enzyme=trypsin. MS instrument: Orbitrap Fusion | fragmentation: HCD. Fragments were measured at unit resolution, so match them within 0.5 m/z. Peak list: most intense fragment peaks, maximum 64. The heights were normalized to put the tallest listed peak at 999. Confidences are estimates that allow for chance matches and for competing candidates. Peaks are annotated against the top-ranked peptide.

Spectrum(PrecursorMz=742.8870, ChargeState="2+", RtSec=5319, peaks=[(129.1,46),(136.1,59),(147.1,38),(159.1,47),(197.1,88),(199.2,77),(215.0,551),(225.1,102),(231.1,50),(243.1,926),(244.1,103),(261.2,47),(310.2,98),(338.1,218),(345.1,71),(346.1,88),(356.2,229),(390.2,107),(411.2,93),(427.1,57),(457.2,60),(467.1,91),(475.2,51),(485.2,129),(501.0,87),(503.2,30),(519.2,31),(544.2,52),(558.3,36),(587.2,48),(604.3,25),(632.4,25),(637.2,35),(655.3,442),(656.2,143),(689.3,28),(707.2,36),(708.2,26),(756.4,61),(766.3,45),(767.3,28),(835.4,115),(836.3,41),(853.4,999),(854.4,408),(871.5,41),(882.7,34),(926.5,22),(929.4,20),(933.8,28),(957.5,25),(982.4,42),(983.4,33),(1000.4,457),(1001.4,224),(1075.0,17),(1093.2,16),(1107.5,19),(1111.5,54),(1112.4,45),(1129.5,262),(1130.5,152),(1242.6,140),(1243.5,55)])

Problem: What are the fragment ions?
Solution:
y1-H2O	129.1
imm Y	136.1
y1	147.1
a2	215.0
b2-H2O	225.1
b2	243.1
y2	310.2
b3-H2O	338.1
b3	356.2
y3	411.2
y7^2	427.1
a4	457.2
b4-H2O	467.1
b4	485.2
y8^2	501.0
y4	558.3
a5	604.3
b5	632.4
y5-H2O	637.2
y5	655.3
y5 iso1	656.2
y6	756.4
y7-H2O	835.4
y7-H2O iso1	836.3
y7	853.4
y7 iso1	854.4
y8-H2O	982.4
y8	1000.4
y8 iso1	1001.4
y9-H2O	1111.5
y9	1129.5
y9 iso1	1130.5
y10	1242.6
y10 iso1	1243.5

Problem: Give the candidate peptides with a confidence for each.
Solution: ELLEFPTPFTYK
Confidence: confident, 99%

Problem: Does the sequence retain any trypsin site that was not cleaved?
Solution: Missed sites: 0.